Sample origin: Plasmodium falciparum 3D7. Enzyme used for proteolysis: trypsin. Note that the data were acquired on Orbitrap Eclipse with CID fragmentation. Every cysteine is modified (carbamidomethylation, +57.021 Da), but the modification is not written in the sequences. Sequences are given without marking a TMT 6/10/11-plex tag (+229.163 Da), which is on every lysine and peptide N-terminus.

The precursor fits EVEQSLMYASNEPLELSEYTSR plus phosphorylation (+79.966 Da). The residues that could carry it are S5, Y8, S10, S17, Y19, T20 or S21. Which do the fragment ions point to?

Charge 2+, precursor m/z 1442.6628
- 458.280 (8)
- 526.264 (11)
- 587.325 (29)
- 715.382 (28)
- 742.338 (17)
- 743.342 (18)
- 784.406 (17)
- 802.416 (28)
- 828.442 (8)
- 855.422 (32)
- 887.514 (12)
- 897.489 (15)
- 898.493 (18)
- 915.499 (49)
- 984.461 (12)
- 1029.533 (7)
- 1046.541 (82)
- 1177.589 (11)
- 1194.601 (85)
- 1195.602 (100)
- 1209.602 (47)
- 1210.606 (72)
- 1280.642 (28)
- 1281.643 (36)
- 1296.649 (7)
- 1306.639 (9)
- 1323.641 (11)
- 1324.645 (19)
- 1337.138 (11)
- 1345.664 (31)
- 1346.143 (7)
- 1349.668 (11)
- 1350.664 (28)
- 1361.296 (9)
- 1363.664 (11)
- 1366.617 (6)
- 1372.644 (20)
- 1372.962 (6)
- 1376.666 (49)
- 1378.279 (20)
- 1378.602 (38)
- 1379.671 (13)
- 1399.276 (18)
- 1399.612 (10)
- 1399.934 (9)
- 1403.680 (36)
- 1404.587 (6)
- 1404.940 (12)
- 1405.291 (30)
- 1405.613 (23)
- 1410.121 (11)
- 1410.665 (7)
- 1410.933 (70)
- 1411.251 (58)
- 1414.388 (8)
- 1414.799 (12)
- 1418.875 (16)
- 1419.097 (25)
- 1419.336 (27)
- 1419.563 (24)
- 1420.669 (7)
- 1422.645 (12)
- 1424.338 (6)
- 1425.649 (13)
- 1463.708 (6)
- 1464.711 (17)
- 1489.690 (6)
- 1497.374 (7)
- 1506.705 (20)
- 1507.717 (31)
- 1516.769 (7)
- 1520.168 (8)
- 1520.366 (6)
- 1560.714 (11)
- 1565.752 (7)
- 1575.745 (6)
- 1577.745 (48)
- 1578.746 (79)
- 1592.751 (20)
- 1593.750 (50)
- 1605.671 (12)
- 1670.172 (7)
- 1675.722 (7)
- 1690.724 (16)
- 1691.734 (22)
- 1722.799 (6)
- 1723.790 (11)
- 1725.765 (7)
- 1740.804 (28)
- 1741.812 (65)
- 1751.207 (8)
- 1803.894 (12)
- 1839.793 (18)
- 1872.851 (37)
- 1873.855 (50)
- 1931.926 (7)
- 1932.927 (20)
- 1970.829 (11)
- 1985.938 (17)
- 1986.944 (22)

A fit to b8 at 1209.602, b9 at 1280.642 and y14 at 1675.722 is obtained with S10 and not with Y8. Take b6 at 915.499, b7 at 1046.541 and b8 at 1209.602: this evidence fits S10 and not S5. Evidence: y6 at 742.338, y7 at 855.422 and y10 at 1194.601. Fits S10. Does not fit S17. S10 is the modified position, so the peptide reads EVEQSLMYAS[Phospho]NEPLELSEYTSR.

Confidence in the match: firm, 99%
Identified fragments: y4 at 526.264 | y6 at 742.338 | y7 at 855.422 | y8 at 984.461 | y10 at 1194.601 | y11 at 1323.641 | y14 at 1675.722 | b2 at 458.280 | b3 at 587.325 | b4 at 715.382 | b5 at 802.416 | b6 at 915.499 | b7 at 1046.541 | b8 at 1209.602 | b9 at 1280.642 | b12 at 1690.724 | y12-NH3 at 1420.669 | y13-H3PO4 at 1506.705 | y14-H3PO4 at 1577.745 | y15-H3PO4 at 1740.804 | b5-H2O at 784.406 | b6-H2O at 897.489 | b10-H3PO4 at 1349.668 | b11-H3PO4 at 1463.708 | b12-H3PO4 at 1592.751 | b15-H3PO4 at 1931.926 | y10 13C at 1195.602 | b9 13C at 1281.643 | y13-H3PO4 13C at 1507.717 | y14-H3PO4 13C at 1578.746 | b12 13C at 1691.734